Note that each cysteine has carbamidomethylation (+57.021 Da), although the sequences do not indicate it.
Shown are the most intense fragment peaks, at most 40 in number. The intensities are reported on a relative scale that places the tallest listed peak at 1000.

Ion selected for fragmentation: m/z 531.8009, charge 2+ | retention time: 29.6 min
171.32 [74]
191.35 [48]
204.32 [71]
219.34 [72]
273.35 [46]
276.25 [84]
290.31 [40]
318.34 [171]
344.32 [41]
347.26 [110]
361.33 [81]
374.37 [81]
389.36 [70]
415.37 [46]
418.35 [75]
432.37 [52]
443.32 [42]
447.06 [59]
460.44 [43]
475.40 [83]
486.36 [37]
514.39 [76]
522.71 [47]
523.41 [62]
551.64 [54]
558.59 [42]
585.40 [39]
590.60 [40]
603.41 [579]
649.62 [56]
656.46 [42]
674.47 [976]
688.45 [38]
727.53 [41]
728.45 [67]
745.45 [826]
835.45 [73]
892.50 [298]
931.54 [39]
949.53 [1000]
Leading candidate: LGFAAAGTGIGK
How sure: confident
Chemical formula: C48H79N13O14 | Precursor error: +0.3 ppm | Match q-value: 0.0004 | Residues the ladder does not order: A6-G7, G9-I10, G11-K12
Peak labels:
171.32 b2
204.32 y2
290.31 a3
318.34 b3
361.33 a4
374.37 y4
389.36 b4
432.37 a5
447.06 y10++
460.44 b5
475.40 y5
585.40 y7-H2O
603.41 y7
656.46 y8-H2O
674.47 y8
727.53 y9-H2O
745.45 y9
892.50 y10
931.54 y11-H2O
949.53 y11

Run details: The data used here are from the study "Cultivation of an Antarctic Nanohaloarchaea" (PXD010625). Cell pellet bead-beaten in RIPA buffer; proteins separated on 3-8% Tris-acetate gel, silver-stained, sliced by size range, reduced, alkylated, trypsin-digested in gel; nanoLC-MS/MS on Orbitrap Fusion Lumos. Sample conditions: run type: fraction series; organism: Candidatus Nanohaloarchaeum antarcticus with Halorubrum lacusprofundi (enrichment co-culture); material: cells (whole cell protein extract); extract: SDS-PAGE gel slice, in-gel trypsin digest; fraction: gel slice below 52 kDa. The protease here was trypsin. Mass spectrometer: Orbitrap Fusion Lumos. The fragment scans are low resolution (about ±0.5 m/z).